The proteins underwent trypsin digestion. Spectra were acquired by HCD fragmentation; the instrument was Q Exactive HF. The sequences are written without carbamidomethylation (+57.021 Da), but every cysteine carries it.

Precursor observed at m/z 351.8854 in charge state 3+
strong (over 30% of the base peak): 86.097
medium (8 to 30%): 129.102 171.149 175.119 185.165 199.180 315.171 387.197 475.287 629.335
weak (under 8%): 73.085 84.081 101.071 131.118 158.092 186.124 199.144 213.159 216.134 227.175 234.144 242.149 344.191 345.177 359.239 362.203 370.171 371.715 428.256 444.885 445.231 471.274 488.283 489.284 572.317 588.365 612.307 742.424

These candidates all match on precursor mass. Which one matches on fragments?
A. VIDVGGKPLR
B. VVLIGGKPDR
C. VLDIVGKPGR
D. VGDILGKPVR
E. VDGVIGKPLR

B, which is VVLIGGKPDR. Matched b and y ions per candidate: 2 for A, 9 for B, 2 for C, 2 for D and 1 for E.

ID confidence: confident, 99%
What each peak is: imm L/I (86.10), y6+ (629.34), internal LI-CO (199.18), a2+ (171.15), internal VL-CO (185.17), y1+ (175.12), y3+ (387.20), y6++ (315.17), y7++ (371.72), internal LI (227.18), b2+ (199.14), y7+ (742.42), internal VL (213.16), internal GK (186.12), y8++ (428.26), y5+ (572.32), imm K-NH3 (84.08), y3-NH3+ (370.17), y6-NH3+ (612.31), y1-NH3+ (158.09)